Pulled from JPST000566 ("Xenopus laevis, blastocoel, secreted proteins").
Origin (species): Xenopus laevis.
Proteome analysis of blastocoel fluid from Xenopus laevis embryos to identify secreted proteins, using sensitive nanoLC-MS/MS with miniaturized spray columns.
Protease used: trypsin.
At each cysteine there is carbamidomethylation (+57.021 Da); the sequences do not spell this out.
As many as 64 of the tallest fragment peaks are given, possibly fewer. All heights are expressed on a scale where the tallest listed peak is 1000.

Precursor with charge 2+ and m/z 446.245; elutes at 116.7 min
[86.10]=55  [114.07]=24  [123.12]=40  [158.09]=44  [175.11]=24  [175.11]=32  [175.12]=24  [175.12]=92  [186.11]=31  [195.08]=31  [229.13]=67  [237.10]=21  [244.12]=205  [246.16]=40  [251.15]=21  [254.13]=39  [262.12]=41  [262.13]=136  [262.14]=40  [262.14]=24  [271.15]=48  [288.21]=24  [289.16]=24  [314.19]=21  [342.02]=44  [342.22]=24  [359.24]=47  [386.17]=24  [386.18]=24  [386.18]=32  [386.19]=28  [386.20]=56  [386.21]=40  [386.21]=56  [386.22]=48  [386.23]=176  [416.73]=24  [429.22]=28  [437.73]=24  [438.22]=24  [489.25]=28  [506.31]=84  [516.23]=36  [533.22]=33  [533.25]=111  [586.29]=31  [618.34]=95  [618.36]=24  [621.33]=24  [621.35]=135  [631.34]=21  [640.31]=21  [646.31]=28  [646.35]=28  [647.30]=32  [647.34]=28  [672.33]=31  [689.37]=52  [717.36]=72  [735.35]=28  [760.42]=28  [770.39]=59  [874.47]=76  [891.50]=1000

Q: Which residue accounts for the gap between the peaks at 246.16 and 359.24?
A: A difference of 113.08 is observed; it matches leucine or isoleucine (L/I), residue mass 113.08.

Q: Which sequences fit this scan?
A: NRDFIAR
Match confidence: 99%

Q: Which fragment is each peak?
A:
533.25  b4
618.34  a5
175.12  y1
506.31  y4
717.36  b6
229.13  y2-17
86.10  imm L/I
689.37  a6
271.15  b2
359.24  y3
158.09  y1-17
246.16  y2
254.13  b2-17
516.23  b4-17
760.42  y6-17
646.31  b5
437.73  prec-17^2
621.33  y5
342.22  y3-17
386.18  b3

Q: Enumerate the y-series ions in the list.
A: y1, y2, y3, y4 and y5.

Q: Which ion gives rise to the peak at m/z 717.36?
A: That peak, m/z 717.36, is b6: the first 6 residues (NRDFIA), charge 1+.

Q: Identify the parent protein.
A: Disintegrin and metalloproteinase domain-containing protein 9 (XELAEV_18018860mg, A0A974DDU3), residues 83 to 89 (other genes whose proteins hold it: 2).

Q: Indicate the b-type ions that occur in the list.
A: b2, b3, b4, b5 and b6.